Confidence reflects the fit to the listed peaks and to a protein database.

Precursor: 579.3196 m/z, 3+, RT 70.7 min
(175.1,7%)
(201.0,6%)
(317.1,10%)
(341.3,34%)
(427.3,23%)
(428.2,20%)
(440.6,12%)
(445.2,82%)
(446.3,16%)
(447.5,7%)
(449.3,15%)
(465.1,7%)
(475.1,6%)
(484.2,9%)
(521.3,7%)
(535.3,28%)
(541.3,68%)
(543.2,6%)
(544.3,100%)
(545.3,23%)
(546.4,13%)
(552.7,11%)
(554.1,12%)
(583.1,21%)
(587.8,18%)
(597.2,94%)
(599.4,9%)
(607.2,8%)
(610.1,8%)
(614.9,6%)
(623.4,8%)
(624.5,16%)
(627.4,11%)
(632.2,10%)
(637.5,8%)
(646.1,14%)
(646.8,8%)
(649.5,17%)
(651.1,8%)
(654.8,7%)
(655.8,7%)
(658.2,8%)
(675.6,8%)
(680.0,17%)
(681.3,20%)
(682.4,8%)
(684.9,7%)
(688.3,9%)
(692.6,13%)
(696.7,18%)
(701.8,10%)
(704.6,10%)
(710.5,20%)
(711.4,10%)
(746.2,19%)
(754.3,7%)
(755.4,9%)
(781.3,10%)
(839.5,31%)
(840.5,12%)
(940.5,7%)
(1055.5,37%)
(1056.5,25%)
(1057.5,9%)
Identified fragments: y1 +R = 175.1, y3 +AA = 317.1, y4 +Q = 445.2, y5 +V = 544.3, y6 +H = 681.3, y6^2 = 341.3, y8^2 +TD = 449.3, y13^2 = 754.3, y14^3 +L = 541.3, b4 = 484.2, b7 +IIE = 839.5, b8 +T = 940.5, b9 +D = 1055.5, b10^2 +H = 597.2, b14^2 = 781.3, b10-H2O^2 = 587.8, b11-H2O^2 = 637.5, a2 = 201.0, b12^2 or b6 = 710.5, y4 M+1 = 446.3, y5 M+1 = 545.3, y6 M+1 = 682.4, b7 M+1 = 840.5, b9 M+1 = 1056.5
First choice: DLVRIIETDHVQAAR
Estimated probability: 99%
Modifications: none; Elemental formula: C74H126N24O24; Mass error: -0.4 ppm; Bond coverage: 10 of 14; Protein: Aspartokinase (hom3, O60163); Location: 83-97; Order taken from the database: V3-R4, I5-E7

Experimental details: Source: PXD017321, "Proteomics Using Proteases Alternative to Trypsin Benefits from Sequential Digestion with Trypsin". Source organism: Schizosaccharomyces pombe OY26. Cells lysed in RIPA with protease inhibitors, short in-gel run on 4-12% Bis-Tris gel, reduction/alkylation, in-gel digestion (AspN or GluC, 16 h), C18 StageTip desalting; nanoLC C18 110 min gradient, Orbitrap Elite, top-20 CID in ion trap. Recorded for this sample: strain: oy26; material: whole cell lysate; extract: in-gel digest with AspN. Protein digestion was performed with Asp-N. These are CID spectra acquired on LTQ Orbitrap Elite. The fragment scans are low resolution (about ±0.5 m/z).